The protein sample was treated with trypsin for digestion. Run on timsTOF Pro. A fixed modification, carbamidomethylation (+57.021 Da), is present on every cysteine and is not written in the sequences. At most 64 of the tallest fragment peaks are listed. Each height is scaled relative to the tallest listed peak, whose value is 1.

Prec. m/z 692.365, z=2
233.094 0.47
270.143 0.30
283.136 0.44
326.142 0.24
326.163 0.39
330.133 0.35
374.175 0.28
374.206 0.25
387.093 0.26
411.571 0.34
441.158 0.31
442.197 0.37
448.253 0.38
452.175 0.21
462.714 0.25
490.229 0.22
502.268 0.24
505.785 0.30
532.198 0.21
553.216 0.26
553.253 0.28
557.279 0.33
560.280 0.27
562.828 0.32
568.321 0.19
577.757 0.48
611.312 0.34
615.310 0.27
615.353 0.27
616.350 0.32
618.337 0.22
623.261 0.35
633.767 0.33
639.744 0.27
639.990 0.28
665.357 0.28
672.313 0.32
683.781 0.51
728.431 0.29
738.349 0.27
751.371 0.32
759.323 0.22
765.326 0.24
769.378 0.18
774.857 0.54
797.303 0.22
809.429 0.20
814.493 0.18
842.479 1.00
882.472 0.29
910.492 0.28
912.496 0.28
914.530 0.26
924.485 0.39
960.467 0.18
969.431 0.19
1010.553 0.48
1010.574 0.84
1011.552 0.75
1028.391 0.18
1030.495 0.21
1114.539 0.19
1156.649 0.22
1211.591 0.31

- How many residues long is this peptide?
  12 residues in total.

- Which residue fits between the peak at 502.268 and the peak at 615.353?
  Between the peaks lies a gap of 113.085, matching leucine or isoleucine (L/I), for which the residue mass is 113.084.

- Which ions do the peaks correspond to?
  * 374.206 = y3 +AQR
* 502.268 = y4 +Q
* 615.353 = y5 +I
* 728.431 = y6 +L
* 842.479 = y7 +N
* 1010.574 = y9 +PA
* 505.785 = y9(2+)
* 374.175 = b3 +EML
* 769.378 = b7
* 882.472 = b8 +I
* 1010.553 = b9 +Q
* 751.371 = b7-H2O
* 233.094 = a2
* 283.136 = internal PAN

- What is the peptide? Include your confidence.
  EMLPANLIQAQR [confident]

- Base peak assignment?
  The peak at m/z 842.479 belongs to y7, i.e. the last 7 residues (NLIQAQR), charge 1+.